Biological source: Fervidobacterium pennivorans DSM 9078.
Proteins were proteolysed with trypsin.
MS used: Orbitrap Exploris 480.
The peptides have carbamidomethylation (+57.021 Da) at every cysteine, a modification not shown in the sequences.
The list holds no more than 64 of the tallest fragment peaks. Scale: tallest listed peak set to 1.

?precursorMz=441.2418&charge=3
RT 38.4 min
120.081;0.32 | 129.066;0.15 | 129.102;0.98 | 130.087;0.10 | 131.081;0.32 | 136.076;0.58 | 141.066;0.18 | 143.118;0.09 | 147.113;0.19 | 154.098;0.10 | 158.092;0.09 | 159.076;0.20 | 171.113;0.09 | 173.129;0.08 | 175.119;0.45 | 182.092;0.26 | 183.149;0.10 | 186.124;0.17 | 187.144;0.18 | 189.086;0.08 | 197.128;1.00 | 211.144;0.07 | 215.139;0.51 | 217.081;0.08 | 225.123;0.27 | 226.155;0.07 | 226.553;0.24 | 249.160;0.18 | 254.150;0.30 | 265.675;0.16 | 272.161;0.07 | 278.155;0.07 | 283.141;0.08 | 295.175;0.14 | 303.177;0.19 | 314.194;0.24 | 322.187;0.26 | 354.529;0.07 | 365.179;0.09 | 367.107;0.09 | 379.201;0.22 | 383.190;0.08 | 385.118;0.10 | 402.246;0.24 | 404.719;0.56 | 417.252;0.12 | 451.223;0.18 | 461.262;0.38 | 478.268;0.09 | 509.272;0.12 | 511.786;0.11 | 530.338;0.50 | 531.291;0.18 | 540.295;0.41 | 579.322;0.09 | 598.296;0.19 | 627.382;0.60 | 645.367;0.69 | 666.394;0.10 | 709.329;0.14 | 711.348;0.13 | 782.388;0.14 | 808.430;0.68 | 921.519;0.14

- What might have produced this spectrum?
  ELGTLYDKVQR (prob. 0.99)

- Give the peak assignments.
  {"int. GT-CO": 131.081, "imm. Y": 136.076, "int. GT-H2O": 141.066, "int. LG-CO": 143.118, "y1-NH3": 158.092, "int. GT": 159.076, "int. LG": 171.113, "y1": 175.119, "a2": 215.139, "b2-H2O": 225.123, "y4(2+)": 265.675, "a3": 272.161, "y2": 303.177, "b4-H2O": 383.190, "y3": 402.246, "y6(2+)": 404.719, "y7(2+)": 461.262, "y8(2+)": 511.786, "y4": 530.338, "y9-H2O(2+)": 531.291, "y9(2+)": 540.295, "y5": 645.367, "y6": 808.430, "y7": 921.519}

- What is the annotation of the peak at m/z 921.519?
  The ion y7 gives the peak at m/z 921.519; it corresponds to the last 7 residues (LYDKVQR), charge 1+.

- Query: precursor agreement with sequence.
  The deviation from the calculated m/z of 441.2419 is -0.1 ppm.

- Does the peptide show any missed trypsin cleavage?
  1, located after K8.

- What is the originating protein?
  Glycine--tRNA ligase beta subunit (glyS, H9UCQ5), residues 348 to 358.